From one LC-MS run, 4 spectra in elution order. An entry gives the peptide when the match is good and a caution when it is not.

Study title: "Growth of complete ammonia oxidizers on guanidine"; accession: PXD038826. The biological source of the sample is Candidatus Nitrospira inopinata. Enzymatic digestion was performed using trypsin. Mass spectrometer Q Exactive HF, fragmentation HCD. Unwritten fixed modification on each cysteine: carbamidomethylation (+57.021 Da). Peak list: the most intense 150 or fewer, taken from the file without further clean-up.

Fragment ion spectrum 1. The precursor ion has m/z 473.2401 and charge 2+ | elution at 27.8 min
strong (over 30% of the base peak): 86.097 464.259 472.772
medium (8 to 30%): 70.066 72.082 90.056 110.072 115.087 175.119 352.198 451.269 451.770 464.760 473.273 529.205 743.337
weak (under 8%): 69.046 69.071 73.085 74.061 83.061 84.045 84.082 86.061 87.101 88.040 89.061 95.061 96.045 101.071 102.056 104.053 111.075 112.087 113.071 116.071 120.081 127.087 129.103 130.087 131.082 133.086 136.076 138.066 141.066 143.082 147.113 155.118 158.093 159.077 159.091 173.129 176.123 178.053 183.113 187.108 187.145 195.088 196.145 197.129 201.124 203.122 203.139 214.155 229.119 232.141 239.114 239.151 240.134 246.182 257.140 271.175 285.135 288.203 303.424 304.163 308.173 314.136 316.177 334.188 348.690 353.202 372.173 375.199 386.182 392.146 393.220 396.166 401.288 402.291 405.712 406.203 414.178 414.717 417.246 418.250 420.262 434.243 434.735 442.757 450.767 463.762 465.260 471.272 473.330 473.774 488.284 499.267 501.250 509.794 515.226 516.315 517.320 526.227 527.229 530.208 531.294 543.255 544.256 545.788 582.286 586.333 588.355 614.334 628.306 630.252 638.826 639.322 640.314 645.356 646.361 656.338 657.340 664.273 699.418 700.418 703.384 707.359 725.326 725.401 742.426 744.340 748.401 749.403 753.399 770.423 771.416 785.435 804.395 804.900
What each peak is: y1+ +A at 90.056, y2+ +I at 203.139, b3+ +LTH at 352.198, b4+ +F at 499.267, b5+ +E at 628.306, b6+ +D at 743.337, b6++ at 372.173, b2-H2O+ at 197.129, b3-H2O+ at 334.188, b6-H2O+ at 725.326, a2+ at 187.145, a4+ at 471.272, internal THF at 386.182, internal FED at 392.146, internal HFE-H2O at 396.166, internal HFE at 414.178, internal THFE at 515.226, internal HFED at 529.205, immonium T at 74.061, immonium E-H2O at 84.045, immonium L/I at 86.097, immonium D at 88.040, immonium E at 102.056, immonium H at 110.072, immonium F at 120.081, immonium L/I 13C at 87.101, immonium H 13C at 111.075, b3+ 13C at 353.202, internal HFED 13C at 530.208, b6+ 13C at 744.340
Best candidate: LTHFEDIA
Posterior probability: 55%
Neutral mass: 944.466 Da

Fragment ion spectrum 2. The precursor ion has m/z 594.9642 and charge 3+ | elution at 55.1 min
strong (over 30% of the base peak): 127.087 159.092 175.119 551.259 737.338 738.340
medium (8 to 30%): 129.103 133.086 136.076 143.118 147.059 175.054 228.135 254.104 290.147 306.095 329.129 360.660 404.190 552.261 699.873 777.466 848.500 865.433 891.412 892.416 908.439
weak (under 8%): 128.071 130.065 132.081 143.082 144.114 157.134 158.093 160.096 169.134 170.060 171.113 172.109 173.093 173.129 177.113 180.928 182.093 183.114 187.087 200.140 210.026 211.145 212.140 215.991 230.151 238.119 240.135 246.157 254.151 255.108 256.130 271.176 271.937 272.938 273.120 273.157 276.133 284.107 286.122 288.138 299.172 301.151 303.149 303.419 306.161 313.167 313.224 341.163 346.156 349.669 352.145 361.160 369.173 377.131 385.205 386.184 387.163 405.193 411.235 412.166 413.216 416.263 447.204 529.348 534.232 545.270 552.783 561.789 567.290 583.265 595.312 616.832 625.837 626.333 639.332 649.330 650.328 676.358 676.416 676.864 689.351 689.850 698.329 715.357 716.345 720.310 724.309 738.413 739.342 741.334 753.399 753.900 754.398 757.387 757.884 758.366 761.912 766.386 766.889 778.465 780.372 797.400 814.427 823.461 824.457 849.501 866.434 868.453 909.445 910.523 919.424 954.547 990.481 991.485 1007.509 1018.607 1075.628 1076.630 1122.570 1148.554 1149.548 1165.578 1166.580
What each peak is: nothing assigned
Best candidate: unknown
Neutral mass: 1781.871 Da

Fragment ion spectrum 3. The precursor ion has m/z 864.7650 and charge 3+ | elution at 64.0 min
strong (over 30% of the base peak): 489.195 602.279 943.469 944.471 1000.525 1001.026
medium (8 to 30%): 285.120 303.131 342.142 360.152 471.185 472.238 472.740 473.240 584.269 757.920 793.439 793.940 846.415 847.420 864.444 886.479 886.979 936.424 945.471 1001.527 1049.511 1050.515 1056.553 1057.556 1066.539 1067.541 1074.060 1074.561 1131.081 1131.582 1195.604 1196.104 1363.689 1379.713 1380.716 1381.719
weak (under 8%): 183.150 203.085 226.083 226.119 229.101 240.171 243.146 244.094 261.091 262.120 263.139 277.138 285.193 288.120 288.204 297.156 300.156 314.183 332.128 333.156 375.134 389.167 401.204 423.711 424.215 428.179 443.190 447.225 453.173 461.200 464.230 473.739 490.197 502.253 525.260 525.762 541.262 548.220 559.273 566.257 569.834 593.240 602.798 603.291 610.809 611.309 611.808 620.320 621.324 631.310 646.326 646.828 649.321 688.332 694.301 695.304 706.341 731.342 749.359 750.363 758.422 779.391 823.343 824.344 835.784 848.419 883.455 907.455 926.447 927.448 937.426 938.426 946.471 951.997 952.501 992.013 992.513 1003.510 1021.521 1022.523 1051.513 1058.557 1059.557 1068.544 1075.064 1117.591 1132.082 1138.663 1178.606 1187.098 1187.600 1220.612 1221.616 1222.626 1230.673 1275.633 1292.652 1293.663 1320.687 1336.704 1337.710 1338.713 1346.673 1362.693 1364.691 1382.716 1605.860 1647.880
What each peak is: y6+ at 779.391, y7+ +Q at 907.455, y9+ +PI at 1117.591, y10+ +L at 1230.673, y13++ +GAR at 757.920, y14++ +A at 793.439, y15++ +W at 886.479, y16++ +M at 951.997, y17++ +P at 1000.525, y18++ +F at 1074.060, y19++ +N at 1131.081, y20++ +E at 1195.604, b2+ +AM at 203.085, b3+ +E at 332.128, b5+ +NF at 593.240, y8-NH3+ at 1003.510, y8-NH3++ at 502.253, y17-NH3++ at 992.013, y20-NH3++ at 1187.098, internal MEN at 375.134, internal MWA at 389.167, y13++ 13C at 758.422, y14++ 13C at 793.940, y15++ 13C at 886.979, y16++ 13C at 952.501, y17-NH3++ 13C at 992.513, y17++ 13C at 1001.026, y17++ 13C2 at 1001.527, y18++ 13C at 1074.561, y18++ 13C2 at 1075.064, y19++ 13C at 1131.582, y19++ 13C2 at 1132.082, y20-NH3++ 13C at 1187.600, y20++ 13C at 1196.104
Best candidate: AMENFPMWAGARLPIQMIVTCR
Posterior probability: 99%
Elemental formula: C114H182N32O29S4
Share of listed intensity explained: 31%
Protein: Pyruvate:ferredoxin oxidoreductase, alpha subunit (porA, A0A0S4KTI0)
Location: 115-136
Neutral mass: 2591.273 Da
Order taken from the database: A1-M2, G10-R12, P14-I15, M17-R22

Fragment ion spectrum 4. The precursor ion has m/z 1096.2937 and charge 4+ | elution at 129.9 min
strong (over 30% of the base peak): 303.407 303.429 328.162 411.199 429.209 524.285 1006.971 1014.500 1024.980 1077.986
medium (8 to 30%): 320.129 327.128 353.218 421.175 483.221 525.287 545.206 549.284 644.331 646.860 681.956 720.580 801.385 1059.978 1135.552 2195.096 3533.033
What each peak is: nothing assigned
Best candidate: not identified
Neutral mass: 4381.146 Da